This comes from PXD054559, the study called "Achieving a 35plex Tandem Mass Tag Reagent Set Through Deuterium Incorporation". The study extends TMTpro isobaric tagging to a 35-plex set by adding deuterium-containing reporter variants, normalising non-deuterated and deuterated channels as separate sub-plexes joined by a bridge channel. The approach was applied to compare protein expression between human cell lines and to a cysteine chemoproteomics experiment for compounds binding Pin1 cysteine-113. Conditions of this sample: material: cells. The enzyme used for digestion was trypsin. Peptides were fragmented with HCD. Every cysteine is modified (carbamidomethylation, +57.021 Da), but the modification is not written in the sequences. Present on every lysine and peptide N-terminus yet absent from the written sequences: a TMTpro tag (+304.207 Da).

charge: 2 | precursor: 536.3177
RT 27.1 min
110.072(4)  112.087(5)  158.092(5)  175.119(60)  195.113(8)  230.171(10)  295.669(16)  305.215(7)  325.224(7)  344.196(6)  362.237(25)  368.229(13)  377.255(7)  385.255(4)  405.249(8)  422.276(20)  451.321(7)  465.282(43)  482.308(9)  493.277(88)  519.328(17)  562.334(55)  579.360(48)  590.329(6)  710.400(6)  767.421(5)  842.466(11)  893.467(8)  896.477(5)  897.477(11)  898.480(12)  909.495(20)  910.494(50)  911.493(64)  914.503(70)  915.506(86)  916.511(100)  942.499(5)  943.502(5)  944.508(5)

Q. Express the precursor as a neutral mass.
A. From (m/z − 1.00728) × 2 we get 1070.621 Da.

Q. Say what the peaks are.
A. y1 +R = 175.119; y3 +PL = 385.255; y4 +P = 482.308; y5 +P = 579.360; y6 +M = 710.400; b1 +G = 362.237; b2 +M = 493.277; b3 +P = 590.329; y1-NH3 = 158.092; y3-NH3 = 368.229; a2 = 465.282; a3 = 562.334; PPPL internal = 405.249; Imm-R-NH3 = 112.087; cleaved tag = 305.215

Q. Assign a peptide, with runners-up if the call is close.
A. GMPPPLR, probability 99%